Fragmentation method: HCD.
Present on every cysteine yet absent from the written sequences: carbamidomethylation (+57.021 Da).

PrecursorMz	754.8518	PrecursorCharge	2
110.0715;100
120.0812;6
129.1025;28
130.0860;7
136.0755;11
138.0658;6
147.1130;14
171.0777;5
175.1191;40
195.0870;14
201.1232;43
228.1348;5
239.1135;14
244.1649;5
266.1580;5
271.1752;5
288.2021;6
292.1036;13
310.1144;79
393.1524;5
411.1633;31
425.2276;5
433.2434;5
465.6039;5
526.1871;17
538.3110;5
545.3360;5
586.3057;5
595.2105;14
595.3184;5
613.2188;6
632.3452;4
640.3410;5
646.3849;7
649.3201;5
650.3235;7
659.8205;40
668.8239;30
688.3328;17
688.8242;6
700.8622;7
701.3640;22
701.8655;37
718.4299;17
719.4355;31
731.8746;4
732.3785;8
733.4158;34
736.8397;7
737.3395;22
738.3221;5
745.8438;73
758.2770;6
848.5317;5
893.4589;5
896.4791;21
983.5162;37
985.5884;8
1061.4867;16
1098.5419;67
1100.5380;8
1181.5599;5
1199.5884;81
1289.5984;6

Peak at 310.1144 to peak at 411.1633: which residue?
Difference 101.0489, in line with threonine (T) (residue mass 101.0477).

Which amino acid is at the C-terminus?
That is arginine (R).

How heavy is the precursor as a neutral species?
Evaluating 2 × (m/z − 1.00728) gives 1507.689 Da.

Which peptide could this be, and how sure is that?
DGHTDSYSTSAVLR (prob. 99%)

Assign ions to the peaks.
175.1191 is y1+, 288.2021 is y2+, 545.3360 is y5+, 646.3849 is y6+, 733.4158 is y7+, 896.4791 is y8+, 983.5162 is y9+, 1098.5419 is y10+, 1199.5884 is y11+, 668.8239 is y12++, 310.1144 is b3+, 411.1633 is b4+, 526.1871 is b5+, 613.2188 is b6+, 271.1752 is y2-NH3+, 1181.5599 is y11-H2O+, 659.8205 is y12-H2O++, 688.3328 is y13-H2O++, 688.8242 is y13-NH3++, 292.1036 is b3-H2O+, 393.1524 is b4-H2O+, 595.2105 is b6-H2O+, 758.2770 is b7-H2O+, 745.8438 is parent-H2O++, 195.0870 is internal GH, 239.1135 is internal HT, 110.0715 is Imm-H, 136.0755 is Imm-Y